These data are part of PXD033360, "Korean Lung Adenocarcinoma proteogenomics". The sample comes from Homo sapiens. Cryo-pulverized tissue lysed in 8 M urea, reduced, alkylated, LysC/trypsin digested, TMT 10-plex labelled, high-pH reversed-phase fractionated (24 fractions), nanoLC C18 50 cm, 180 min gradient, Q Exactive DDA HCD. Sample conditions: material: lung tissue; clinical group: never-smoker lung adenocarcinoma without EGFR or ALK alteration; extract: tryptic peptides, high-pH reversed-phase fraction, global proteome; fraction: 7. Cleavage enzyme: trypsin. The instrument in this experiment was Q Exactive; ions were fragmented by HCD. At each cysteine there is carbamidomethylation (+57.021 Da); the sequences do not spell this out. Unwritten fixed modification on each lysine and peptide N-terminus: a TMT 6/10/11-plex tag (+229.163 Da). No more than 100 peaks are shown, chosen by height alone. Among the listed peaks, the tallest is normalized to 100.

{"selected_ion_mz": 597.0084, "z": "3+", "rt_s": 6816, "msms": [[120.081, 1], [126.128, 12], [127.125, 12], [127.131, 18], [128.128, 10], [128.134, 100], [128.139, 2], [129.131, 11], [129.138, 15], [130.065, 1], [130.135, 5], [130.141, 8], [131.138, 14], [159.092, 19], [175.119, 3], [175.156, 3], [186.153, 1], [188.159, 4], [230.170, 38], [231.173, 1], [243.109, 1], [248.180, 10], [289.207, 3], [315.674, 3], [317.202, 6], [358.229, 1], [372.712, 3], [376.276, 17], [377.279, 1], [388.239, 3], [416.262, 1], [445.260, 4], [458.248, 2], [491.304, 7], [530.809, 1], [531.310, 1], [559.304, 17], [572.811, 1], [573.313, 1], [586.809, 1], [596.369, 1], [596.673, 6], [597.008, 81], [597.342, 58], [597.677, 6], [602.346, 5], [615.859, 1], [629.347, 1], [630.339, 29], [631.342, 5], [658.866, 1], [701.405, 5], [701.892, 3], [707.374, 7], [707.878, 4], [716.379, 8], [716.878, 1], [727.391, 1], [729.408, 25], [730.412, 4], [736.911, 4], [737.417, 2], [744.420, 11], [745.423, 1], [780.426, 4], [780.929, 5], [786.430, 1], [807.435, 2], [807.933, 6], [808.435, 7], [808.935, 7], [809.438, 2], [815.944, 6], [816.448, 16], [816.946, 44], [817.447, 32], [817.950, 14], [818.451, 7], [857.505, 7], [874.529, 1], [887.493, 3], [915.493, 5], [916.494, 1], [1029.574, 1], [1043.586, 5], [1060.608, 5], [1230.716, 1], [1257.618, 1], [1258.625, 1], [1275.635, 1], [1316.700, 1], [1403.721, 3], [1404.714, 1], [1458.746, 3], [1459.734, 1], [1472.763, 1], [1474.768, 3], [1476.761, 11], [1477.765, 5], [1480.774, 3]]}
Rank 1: SAGNAVWLNRDK (confidence 0.99)
Modifications: only the fixed ones
Molecular formula: C73[13C]8H131N21[15N]2O22
Calculated mass: 1788.0048 Da
Error: -0.8 ppm
Share of listed intensity explained: 70%
Bonds covered: 9 of 11
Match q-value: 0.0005
Order not shown by the fragments: L8-R10
Peak labels: 126.128 = reporter, 127.125 = reporter, 127.131 = reporter, 128.128 = reporter, 128.134 = reporter, 128.139 = reporter, 129.131 = reporter, 129.138 = reporter, 130.135 = reporter, 130.141 = reporter, 131.138 = reporter, 159.092 = Imm-W, 230.170 = tag ion, 231.173 = tag ion 13C, 243.109 = int. AGN, 289.207 = a1, 317.202 = b1, 372.712 = y4-NH3²⁺, 376.276 = y1, 377.279 = y1 13C, 388.239 = b2, 445.260 = b3, 491.304 = y2, 530.809 = y6²⁺, 531.310 = a4, 559.304 = b4, 597.008 = precursor³⁺, 597.342 = precursor³⁺ 13C, 597.677 = precursor³⁺ 13C2, 602.346 = a5, 615.859 = y8²⁺, 630.339 = b5, 631.342 = b5 13C, 707.374 = b11²⁺, 707.878 = b11²⁺ 13C, 729.408 = b6, 730.412 = b6 13C, 736.911 = y11²⁺, 737.417 = y11²⁺ 13C, 744.420 = y4-NH3, 745.423 = y4-NH3 13C, 857.505 = y5-NH3, 874.529 = y5, 887.493 = a7, 915.493 = b7, 916.494 = b7 13C, 1043.586 = y6-NH3, 1060.608 = y6, 1230.716 = y8